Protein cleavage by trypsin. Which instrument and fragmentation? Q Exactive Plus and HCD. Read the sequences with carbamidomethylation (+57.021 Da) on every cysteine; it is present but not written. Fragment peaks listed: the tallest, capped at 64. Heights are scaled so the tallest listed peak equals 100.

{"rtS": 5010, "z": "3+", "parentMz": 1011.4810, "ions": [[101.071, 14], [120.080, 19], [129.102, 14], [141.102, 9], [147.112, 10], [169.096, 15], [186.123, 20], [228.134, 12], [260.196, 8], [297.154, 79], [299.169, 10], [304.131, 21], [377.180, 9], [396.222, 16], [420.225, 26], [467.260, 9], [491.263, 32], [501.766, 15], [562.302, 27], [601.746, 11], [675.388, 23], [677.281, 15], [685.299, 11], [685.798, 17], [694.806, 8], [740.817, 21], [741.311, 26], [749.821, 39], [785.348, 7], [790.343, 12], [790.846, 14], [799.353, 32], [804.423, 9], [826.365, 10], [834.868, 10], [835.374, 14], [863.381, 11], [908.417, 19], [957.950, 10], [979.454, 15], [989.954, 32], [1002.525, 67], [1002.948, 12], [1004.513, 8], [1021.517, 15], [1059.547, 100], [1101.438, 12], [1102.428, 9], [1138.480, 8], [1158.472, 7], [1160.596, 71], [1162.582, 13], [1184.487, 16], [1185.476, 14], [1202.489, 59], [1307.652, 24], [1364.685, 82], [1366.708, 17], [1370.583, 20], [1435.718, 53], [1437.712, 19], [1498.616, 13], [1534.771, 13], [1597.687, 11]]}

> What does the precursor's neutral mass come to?
Neutral mass: 3031.421 Da; formula: (m/z − 1.00728) × 3.

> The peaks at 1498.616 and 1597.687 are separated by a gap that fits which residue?
With a residue mass of 99.068, valine (V) matches the gap of 99.071.

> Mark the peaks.
1059.547: y10 | 1364.685: y13 | 297.154: PAQ internal | 1160.596: y11 | 1002.525: y9 | 1202.489: b11 | 1435.718: y14 | 749.821: b14 2+ | 799.353: b15 2+ | 491.263: y4 | 562.302: y5 | 420.225: y3 | 741.311: b14-NH3 2+ | 1307.652: y12 | 675.388: y6 | 740.817: b14-H2O 2+ | 304.131: b3 | 1370.583: b13 | 120.080: Imm-F | 685.798: b13 2+ | 396.222: PAQV internal | 1184.487: b11-H2O | 169.096: PA internal | 677.281: b13-NH3 2+ | 501.766: y9 2+ | 101.071: Imm-Q | 129.102: a2 | 835.374: b16 2+ isotope | 790.846: b15-NH3 2+ | 1534.771: y15 | 1498.616: b14 | 1101.438: b10 | 228.134: QV internal | 790.343: b15-H2O 2+ | 601.746: b11 2+ | 1597.687: b15 | 863.381: b17 2+ | 826.365: b16-NH3 2+ | 834.868: b16 2+ | 147.112: y1 | 299.169: AQV internal | 804.423: y7 | 141.102: PA-CO internal | 467.260: PAQVA internal | 377.180: AGFT internal | 260.196: y2

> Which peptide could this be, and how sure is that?
1) GVM[Oxidation]ADLSHCNTPAQVAGFTGPTELAACLK [99%]

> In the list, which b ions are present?
b3, b10, b11, b13, b14, b15, b16 and b17.

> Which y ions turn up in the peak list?
y1, y2, y3, y4, y5, y6, y7, y9, y10, y11, y12, y13, y14 and y15.